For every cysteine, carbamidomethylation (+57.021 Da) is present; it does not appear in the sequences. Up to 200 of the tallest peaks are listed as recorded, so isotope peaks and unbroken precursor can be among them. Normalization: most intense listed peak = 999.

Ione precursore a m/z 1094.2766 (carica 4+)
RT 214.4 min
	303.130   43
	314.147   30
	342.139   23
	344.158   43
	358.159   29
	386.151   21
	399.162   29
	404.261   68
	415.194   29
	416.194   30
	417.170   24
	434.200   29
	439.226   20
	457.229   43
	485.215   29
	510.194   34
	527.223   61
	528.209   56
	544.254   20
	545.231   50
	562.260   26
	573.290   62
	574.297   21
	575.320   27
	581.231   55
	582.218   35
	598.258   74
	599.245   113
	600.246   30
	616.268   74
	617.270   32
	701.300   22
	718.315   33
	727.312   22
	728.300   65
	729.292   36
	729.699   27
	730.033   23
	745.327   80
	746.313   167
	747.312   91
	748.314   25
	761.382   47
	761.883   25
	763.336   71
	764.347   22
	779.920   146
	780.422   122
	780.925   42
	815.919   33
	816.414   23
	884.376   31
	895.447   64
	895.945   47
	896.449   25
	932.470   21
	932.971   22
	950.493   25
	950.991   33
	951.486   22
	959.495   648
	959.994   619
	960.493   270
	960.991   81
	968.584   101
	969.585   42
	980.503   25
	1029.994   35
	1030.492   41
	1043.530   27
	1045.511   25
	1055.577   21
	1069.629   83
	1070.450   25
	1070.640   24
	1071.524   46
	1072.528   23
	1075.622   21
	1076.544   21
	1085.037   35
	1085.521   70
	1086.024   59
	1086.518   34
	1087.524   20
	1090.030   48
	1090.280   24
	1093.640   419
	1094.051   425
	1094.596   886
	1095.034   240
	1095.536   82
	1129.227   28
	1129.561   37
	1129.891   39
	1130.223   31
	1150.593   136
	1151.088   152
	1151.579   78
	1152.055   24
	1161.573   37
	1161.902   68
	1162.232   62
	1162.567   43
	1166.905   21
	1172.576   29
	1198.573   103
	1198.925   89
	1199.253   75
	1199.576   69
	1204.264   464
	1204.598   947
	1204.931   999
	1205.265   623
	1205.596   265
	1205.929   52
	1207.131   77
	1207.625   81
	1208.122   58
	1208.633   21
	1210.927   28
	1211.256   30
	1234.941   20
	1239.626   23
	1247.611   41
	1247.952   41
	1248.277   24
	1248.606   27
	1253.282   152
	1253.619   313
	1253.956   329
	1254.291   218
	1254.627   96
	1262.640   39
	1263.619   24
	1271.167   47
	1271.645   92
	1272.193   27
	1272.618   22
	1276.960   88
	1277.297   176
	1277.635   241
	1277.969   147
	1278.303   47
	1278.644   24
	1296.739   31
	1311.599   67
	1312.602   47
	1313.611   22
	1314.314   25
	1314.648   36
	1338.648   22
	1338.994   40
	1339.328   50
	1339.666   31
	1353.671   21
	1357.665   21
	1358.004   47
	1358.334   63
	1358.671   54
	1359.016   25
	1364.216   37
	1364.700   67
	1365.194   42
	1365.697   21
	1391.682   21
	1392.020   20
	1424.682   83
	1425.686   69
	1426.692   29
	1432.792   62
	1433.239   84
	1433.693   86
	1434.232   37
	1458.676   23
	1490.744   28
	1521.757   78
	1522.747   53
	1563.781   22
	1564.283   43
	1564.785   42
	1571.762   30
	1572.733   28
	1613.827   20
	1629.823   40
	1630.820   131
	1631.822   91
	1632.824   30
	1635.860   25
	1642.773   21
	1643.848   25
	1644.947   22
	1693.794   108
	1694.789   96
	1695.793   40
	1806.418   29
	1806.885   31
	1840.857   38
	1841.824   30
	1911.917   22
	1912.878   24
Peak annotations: 1204.931 (y31+++ 2nd isotope), 1204.598 (y31+++ isotope), 959.495 (y17++), 1205.265 (y31+++ 3rd isotope), 959.994 (y17++ isotope), 1204.264 (y31+++), 1253.956 (y32+++ 2nd isotope), 1253.619 (y32+++ isotope), 960.493 (y17++ 2nd isotope), 1277.635 (y33+++ 2nd isotope), 1254.291 (y32+++ 3rd isotope), 1277.297 (y33+++ isotope), 746.313 (b8-NH3), 1151.088 (y21++ isotope), 1253.282 (y32+++), 1277.969 (y33+++ 3rd isotope), 779.920 (y14++), 1150.593 (y21++), 780.422 (y14++ isotope), 599.245 (b7-NH3), 747.312 (internal PQCVFD), 1276.960 (y33+++), 960.991 (y17++ 3rd isotope), 1207.625 (y22++ isotope), 745.327 (b8-H2O), 1207.131 (y22++), 598.258 (b7-H2O), 616.268 (b7), 763.336 (b8), 1085.521 (y20-NH3++), 404.261 (y3), 1358.334 (y36+++ 2nd isotope), 527.223 (b6-H2O), 1086.024 (y20-NH3++ isotope), 1208.122 (y22++ 2nd isotope), 528.209 (b6-NH3), 1358.671 (y36+++ 3rd isotope), 545.231 (b6), 1271.167 (y23++), 1358.004 (y36+++ isotope), 1564.283 (y27++ isotope), 344.158 (internal TGGQ), 303.130 (b3), 1564.785 (y27++ 2nd isotope), 780.925 (y14++ 2nd isotope), 1129.891 (y29+++ 2nd isotope), 1262.640 (y23-NH3++), 1129.561 (y29+++ isotope), 1364.216 (y24++), 1085.037 (y20-H2O++), 1086.518 (y20-NH3++ 2nd isotope), 950.991 (y17-NH3++), 617.270 (b7 isotope), 1130.223 (y29+++ 3rd isotope), 600.246 (b7-NH3 isotope), 314.147 (internal GGQA), 399.162 (b5-H2O), 1129.227 (y29+++), 729.699 (y20+++), 748.314 (internal PQCVFD isotope), 1045.511 (y19++), 950.493 (y17-H2O++), 417.170 (b5), 730.033 (y20+++ isotope), 342.139 (b4-H2O), 1563.781 (y27++), 1338.648 (y35+++), 1911.917 (b35-H2O++), 951.486 (y17-NH3++ isotope), 1208.633 (y22++ 3rd isotope), 1357.665 (y36+++), 386.151 (internal PQC)
Best hit: SNTGGQAFPQCVFDHWQILPGDPFDNSSRPSQVVAETRK as its M+1 isotope
Reliability: good
PTMs: only the fixed ones
Elemental formula: C191H286N56O61S
Calculated mass: 4372.0720 Da
Cleavages seen: 17 of 38
Source protein: Elongation factor 2 (EEF2, P13639)
Protein positions: 802-840
Protein's organism: Homo sapiens
Neutral mass: 4373.077 Da (M+1 peak)
Order not fixed by the main ion series: S1-T3, P9-Q10, C11-V12, F13-H15, G21-D22, P23-D25, N26-E36, T37-K39

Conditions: organism=Homo sapiens. Conditions of this sample: material: high-grade serous ovarian tumour tissue; clinical group: high-grade serous ovarian cancer. The digest was prepared with trypsin. The data were collected using HCD fragmentation.